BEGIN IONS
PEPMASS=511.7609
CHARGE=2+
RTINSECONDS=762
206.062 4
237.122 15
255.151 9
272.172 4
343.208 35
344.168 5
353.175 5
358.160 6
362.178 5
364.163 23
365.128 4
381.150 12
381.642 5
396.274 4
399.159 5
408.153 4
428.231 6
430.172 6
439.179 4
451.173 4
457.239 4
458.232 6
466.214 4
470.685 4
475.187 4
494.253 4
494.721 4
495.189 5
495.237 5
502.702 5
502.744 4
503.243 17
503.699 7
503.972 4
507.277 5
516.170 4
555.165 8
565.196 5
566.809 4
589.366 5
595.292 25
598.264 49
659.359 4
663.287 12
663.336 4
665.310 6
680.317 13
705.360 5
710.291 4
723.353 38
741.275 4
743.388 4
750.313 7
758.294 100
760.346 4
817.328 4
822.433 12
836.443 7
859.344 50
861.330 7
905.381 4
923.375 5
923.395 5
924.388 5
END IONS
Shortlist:
  WLQHDPAR - firm
Modifications: none
Theoretical neutral mass: 1021.5094 Da
Precursor error: -2.1 ppm
Source protein: Kelch-like protein 26 (KLHL26, Q53HC5)
Protein's organism: Homo sapiens
Observed mass: 1021.507 Da
Interpreted peaks: 343.208 [y3]; 458.232 [y4]; 595.292 [y5]; 723.353 [y6]; 362.178 [y6++]; 836.443 [y7]; 428.231 [b3]; 680.317 [b5]; 353.175 [y6-H2O++]; 663.287 [b5-NH3]; 760.346 [b6-NH3]; 272.172 [a2]; 503.243 [precursor-NH3++]; 381.150 [int. QHD]

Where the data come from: The sample comes from Homo sapiens. Immunoprecipitation coupled to mass spectrometry was used to find proteins interacting with Golm1 (GP73). A high-affinity anti-Golm1 monoclonal antibody or control IgG was used to pull down proteins from human cell line lysates, and proteins enriched in or exclusive to the Golm1 pull-down were considered putative partners. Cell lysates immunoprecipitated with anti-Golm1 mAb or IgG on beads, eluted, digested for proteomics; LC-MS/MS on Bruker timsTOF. Sample conditions: strain: NCI-H295R; treatment: control IgG pull-down; extract: immunoprecipitation. Proteolysis was carried out with trypsin. Mass spectrometer: Bruker Daltonics timsTOF series.